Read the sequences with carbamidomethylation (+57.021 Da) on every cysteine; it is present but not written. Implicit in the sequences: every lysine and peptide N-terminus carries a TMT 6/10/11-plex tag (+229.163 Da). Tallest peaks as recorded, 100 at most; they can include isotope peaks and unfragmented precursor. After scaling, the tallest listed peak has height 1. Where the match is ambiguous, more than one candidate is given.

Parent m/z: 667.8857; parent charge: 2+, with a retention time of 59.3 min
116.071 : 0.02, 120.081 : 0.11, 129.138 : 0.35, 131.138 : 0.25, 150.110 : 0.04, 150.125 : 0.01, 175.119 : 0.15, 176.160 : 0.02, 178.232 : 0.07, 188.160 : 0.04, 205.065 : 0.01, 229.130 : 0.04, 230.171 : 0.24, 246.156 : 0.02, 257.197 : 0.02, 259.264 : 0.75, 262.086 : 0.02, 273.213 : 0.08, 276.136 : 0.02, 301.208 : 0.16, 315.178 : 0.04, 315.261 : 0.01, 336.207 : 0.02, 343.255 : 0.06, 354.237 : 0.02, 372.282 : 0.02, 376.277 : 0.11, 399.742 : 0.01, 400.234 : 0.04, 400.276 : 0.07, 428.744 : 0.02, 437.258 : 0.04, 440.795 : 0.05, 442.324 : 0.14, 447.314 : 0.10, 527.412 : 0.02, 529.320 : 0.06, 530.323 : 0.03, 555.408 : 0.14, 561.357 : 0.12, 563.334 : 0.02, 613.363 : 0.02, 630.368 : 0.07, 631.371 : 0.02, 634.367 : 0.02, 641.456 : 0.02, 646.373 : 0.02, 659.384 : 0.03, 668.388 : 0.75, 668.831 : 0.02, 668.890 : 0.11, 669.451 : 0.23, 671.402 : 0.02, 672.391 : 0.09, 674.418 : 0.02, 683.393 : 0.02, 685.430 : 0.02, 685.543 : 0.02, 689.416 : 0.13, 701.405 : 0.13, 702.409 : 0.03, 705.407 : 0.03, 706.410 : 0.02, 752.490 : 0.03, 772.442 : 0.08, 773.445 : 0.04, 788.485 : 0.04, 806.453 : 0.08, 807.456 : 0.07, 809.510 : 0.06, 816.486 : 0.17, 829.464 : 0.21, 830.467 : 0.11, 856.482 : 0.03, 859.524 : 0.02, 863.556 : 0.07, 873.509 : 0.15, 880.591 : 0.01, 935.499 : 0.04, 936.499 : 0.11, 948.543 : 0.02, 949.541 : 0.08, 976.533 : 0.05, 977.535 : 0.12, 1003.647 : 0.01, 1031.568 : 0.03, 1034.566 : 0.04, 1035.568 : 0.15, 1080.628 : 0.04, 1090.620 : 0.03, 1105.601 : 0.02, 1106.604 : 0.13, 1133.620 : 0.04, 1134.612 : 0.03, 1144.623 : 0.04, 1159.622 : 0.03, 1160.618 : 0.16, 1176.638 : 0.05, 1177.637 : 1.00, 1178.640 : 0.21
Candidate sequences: {"AVETAAGFLAR": "99%"}
Theoretical neutral mass: 1333.7557 Da
Bonds covered: 10 of 10
Protein: Stage V sporulation protein T (spoVT, P37554)
Taxon: Bacillus subtilis
Neutral mass: 1333.757 Da
Peaks accounted for: 175.12 is y1 | 246.16 is y2 | 563.33 is y5 | 634.37 is y6 | 705.41 is y7 | 806.45 is y8 | 935.50 is y9 | 1034.57 is y10 | 301.21 is b1 | 400.28 is b2 | 529.32 is b3 | 630.37 is b4 | 701.41 is b5 | 772.44 is b6 | 829.46 is b7 | 976.53 is b8 | 229.13 is y2-NH3 | 683.39 is b5-H2O | 273.21 is a1 | 372.28 is a2 | 948.54 is a8 | 276.14 is int AGF | 120.08 is imm F | 230.17 is whole tag | 129.14 is reporter | 131.14 is reporter | 530.32 is b3 13C | 631.37 is b4 13C | 702.41 is b5 13C | 706.41 is y7 13C | 773.45 is b6 13C | 807.46 is y8 13C | 830.47 is b7 13C

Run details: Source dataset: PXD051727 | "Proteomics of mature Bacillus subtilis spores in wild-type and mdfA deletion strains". The sample is from Bacillus subtilis PY79. Sample details: strain: PY79; material: mature spores; extract: high pH reversed-phase peptide fraction; fraction: 5. Digest: trypsin. Which instrument? Orbitrap Fusion.